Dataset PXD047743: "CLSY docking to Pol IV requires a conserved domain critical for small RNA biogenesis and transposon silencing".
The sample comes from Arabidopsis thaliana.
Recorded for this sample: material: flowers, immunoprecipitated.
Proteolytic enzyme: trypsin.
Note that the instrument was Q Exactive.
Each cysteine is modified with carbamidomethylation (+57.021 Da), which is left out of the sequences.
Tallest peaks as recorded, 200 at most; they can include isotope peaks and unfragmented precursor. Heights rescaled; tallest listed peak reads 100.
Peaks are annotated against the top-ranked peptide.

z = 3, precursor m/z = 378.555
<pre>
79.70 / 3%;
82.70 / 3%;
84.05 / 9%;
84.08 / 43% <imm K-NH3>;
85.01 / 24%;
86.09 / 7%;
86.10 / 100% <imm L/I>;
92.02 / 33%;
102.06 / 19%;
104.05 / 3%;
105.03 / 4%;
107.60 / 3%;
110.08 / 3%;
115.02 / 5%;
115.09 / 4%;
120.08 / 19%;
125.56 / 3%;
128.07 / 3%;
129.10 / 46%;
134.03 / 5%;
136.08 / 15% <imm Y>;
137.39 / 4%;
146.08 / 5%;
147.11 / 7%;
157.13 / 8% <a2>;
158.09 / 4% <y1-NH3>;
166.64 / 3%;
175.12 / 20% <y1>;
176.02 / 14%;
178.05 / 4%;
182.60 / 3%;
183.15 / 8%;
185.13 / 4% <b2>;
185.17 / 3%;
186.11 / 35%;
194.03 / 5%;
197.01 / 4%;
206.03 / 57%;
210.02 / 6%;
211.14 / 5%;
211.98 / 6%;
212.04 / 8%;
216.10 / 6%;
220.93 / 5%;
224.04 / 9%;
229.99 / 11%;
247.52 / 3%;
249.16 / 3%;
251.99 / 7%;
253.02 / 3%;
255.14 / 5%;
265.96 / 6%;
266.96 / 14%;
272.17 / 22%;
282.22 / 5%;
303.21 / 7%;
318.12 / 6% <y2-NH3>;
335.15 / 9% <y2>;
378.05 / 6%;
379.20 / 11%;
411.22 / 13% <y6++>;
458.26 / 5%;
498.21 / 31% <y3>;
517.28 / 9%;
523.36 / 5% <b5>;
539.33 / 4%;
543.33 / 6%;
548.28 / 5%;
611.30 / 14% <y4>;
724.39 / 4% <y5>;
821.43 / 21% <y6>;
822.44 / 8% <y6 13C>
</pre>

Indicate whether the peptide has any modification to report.
No, none to report.

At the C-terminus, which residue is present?
Residue: arginine (R).

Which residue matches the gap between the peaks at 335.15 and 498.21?
The interval measures 163.06 and matches tyrosine (Y), residue mass 163.06.

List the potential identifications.
LAKPLIYCR
Est. probability: 99%

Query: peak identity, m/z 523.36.
Identity of m/z 523.36: b5 - the first 5 residues (LAKPL), charge 1+.

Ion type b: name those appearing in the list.
b2 and b5.

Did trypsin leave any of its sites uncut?
Missed sites: 0.